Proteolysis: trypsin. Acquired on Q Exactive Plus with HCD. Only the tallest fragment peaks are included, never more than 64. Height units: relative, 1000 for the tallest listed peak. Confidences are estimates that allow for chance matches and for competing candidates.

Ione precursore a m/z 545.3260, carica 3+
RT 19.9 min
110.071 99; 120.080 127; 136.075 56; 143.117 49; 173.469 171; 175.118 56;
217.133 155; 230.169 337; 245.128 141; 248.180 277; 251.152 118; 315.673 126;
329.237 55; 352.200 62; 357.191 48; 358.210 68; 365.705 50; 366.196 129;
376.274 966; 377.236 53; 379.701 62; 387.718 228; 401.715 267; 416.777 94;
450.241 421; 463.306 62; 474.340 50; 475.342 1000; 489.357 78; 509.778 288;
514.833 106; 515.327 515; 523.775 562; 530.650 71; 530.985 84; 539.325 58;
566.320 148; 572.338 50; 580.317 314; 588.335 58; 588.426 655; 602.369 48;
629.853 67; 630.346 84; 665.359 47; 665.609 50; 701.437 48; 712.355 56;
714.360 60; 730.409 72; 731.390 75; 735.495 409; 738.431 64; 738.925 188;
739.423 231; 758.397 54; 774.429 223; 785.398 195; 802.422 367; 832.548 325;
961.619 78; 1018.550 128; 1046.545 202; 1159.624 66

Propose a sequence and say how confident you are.
1. [+229.1629]-RDETAPFLVK[+229.1629] | 99%

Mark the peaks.
Imm-F = 120.080 | internal-PF-CO = 217.133 | intact tag = 230.169 | internal-PF = 245.128 | b2 2+ = 251.152 | b3 2+ = 315.673 | b4-H2O 2+ = 357.191 | internal-PFL = 358.210 | b4 2+ = 366.196 | y1 = 376.274 | b5 2+ = 401.715 | y5 2+ = 416.777 | b6 2+ = 450.241 | y2 = 475.342 | b7 2+ = 523.775 | precursor-H2O 3+ = 539.325 | b8 2+ = 580.317 | y3 = 588.426 | b9 2+ = 629.853 | b4-NH3 = 714.360 | b4 = 731.390 | y4 = 735.495 | a5 = 774.429 | b5-NH3 = 785.398 | b5 = 802.422 | y5 = 832.548 | a7 = 1018.550 | b7 = 1046.545 | b8 = 1159.624